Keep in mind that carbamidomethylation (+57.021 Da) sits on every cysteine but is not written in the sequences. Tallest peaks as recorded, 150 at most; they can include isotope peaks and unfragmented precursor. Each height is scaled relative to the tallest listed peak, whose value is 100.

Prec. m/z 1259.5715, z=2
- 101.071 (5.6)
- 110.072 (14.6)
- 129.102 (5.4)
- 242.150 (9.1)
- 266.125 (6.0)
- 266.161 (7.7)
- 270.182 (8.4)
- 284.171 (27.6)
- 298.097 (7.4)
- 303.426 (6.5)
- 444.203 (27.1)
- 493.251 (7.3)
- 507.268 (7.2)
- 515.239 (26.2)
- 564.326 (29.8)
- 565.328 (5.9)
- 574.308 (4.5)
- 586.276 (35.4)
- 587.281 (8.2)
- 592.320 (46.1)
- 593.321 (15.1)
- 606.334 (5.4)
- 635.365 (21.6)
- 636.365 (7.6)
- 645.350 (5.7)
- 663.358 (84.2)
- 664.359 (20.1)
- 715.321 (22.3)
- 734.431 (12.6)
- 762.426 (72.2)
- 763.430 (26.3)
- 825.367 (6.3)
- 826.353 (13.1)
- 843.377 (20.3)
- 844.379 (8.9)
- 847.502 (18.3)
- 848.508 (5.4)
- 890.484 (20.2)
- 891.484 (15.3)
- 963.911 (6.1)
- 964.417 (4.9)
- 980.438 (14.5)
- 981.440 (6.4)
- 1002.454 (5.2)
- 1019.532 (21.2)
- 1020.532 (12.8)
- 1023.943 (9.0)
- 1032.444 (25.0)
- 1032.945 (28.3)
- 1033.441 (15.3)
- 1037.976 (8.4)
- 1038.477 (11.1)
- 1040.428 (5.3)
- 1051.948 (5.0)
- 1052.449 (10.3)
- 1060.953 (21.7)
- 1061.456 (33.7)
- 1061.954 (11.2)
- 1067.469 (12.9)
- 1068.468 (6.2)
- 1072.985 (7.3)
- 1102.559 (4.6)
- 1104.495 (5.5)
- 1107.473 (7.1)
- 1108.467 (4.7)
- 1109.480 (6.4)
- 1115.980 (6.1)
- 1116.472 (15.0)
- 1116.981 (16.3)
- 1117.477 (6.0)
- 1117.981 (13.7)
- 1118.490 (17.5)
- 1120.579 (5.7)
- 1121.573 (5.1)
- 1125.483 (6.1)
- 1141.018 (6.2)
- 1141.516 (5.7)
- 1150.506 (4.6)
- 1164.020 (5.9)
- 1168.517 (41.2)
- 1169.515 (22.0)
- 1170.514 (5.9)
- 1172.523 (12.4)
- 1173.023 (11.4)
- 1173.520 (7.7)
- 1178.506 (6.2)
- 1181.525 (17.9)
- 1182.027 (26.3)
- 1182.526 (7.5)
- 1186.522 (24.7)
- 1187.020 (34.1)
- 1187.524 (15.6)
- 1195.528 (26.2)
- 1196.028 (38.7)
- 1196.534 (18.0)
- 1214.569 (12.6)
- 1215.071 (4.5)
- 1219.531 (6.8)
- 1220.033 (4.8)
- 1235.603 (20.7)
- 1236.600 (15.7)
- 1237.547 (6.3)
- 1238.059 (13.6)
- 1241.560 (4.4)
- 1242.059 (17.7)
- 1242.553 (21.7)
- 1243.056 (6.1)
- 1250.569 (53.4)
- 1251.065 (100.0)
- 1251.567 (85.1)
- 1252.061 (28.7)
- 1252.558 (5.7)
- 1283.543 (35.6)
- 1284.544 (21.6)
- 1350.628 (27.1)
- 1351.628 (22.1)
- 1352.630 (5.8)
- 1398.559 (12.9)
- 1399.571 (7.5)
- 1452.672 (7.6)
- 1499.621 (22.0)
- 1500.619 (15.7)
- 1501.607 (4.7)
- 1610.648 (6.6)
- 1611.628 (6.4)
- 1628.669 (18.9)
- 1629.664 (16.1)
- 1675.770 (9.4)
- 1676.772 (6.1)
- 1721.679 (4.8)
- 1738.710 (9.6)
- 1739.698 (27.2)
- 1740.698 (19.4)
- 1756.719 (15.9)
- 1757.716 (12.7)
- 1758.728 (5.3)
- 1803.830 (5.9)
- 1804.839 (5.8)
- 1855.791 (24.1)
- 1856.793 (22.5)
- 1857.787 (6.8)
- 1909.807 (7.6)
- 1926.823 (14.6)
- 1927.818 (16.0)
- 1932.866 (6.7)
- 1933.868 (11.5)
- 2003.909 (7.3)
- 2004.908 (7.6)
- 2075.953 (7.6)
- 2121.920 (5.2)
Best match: GVLQGHAVQETDDTSHQEAACHK [99%]
Modified residues: only the fixed ones
Monoisotopic mass: 2517.1303 Da
Precursor mass error: -0.7 ppm
Bonds covered: 21 of 22
Protein: Alpha-1-antiproteinase (SERPINA1, P34955)
Observed mass: 2517.128 Da
Order taken from the database: G1-V2
Labelled peaks:
- 284.171: y(2)
- 444.203: y(3)
- 515.239: y(4)
- 586.276: y(5)
- 715.321: y(6)
- 843.377: y(7)
- 980.438: y(8)
- 1067.469: y(9)
- 1168.517: y(10)
- 1283.543: y(11)
- 1398.559: y(12)
- 1499.621: y(13)
- 1628.669: y(14)
- 1756.719: y(15)
- 1855.791: y(16)
- 1926.823: y(17)
- 963.911: y(17)^2+
- 1032.444: y(18)^2+
- 1060.953: y(19)^2+
- 1181.525: y(21)^2+
- 270.182: b(3)
- 592.320: b(6)
- 663.358: b(7)
- 762.426: b(8)
- 890.484: b(9)
- 1019.532: b(10)
- 1120.579: b(11)
- 1235.603: b(12)
- 1350.628: b(13)
- 1675.770: b(16)
- 1803.830: b(17)
- 1932.866: b(18)
- 2003.909: b(19)
- 1002.454: b(19)^2+
- 1037.976: b(20)^2+
- 1186.522: b(22)^2+
- 266.161: y(2)-H2O
- 825.367: y(7)-H2O
- 826.353: y(7)-NH3
- 1150.506: y(10)-H2O
- 1610.648: y(14)-H2O
- 1611.628: y(14)-NH3
- 1738.710: y(15)-H2O
- 1739.698: y(15)-NH3
- 1909.807: y(17)-NH3
- 1023.943: y(18)-NH3^2+
- 1051.948: y(19)-H2O^2+
- 1052.449: y(19)-NH3^2+
- 1115.980: y(20)-H2O^2+
- 1116.472: y(20)-NH3^2+
- 1172.523: y(21)-H2O^2+
- 574.308: b(6)-H2O
- 645.350: b(7)-H2O
- 1102.559: b(11)-H2O
- 1109.480: b(21)-NH3^2+
- 129.102: a(2)
- 564.326: a(6)
- 635.365: a(7)
- 734.431: a(8)
- 1250.569: prec-H2O^2+
- 1251.065: prec-NH3^2+
- 242.150: int LQ
- 266.125: int HQ
- 298.097: int CH
- 101.071: immonium Q
- 110.072: immonium H
- 565.328: a(6) 13C
- 587.281: y(5) 13C
- 593.321: b(6) 13C
- 636.365: a(7) 13C
- 664.359: b(7) 13C
- 763.430: b(8) 13C
- 844.379: y(7) 13C
- 891.484: b(9) 13C
- 964.417: y(17)^2+ 13C
- 981.440: y(8) 13C
- 1020.532: b(10) 13C
- 1032.945: y(18)^2+ 13C
- 1033.441: y(18)^2+ 13C2
- 1038.477: b(20)^2+ 13C
- 1061.456: y(19)^2+ 13C
- 1061.954: y(19)^2+ 13C2
- 1068.468: y(9) 13C
- 1116.981: y(20)-NH3^2+ 13C
- 1117.477: y(20)-NH3^2+ 13C2
- 1117.981: y(20)-NH3^2+ 13C3
- 1121.573: b(11) 13C
- 1169.515: y(10) 13C
- 1170.514: y(10) 13C2
- 1173.023: y(21)-H2O^2+ 13C
- 1173.520: y(21)-H2O^2+ 13C2
- 1182.027: y(21)^2+ 13C
- 1182.526: y(21)^2+ 13C2
- 1187.020: b(22)^2+ 13C
- 1187.524: b(22)^2+ 13C2
- 1236.600: b(12) 13C
- 1251.567: prec-NH3^2+ 13C
- 1252.061: prec-NH3^2+ 13C2
- 1252.558: prec-NH3^2+ 13C3
- 1284.544: y(11) 13C
- 1351.628: b(13) 13C
- 1352.630: b(13) 13C2
- 1399.571: y(12) 13C
- 1500.619: y(13) 13C
- 1629.664: y(14) 13C
- 1676.772: b(16) 13C
- 1740.698: y(15)-NH3 13C
- 1757.716: y(15) 13C
- 1758.728: y(15) 13C2
- 1804.839: b(17) 13C
- 1856.793: y(16) 13C
- 1857.787: y(16) 13C2
- 1927.818: y(17) 13C
- 1933.868: b(18) 13C
- 2004.908: b(19) 13C

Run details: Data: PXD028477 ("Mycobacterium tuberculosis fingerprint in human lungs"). Species in the dataset: Homo sapiens and Mycobacterium tuberculosis H37Rv. Conditions of this sample: material: exhaled breath condensate; extract: total protein, trypsin digest. Enzyme: trypsin. Spectra were acquired on Q Exactive HF-X.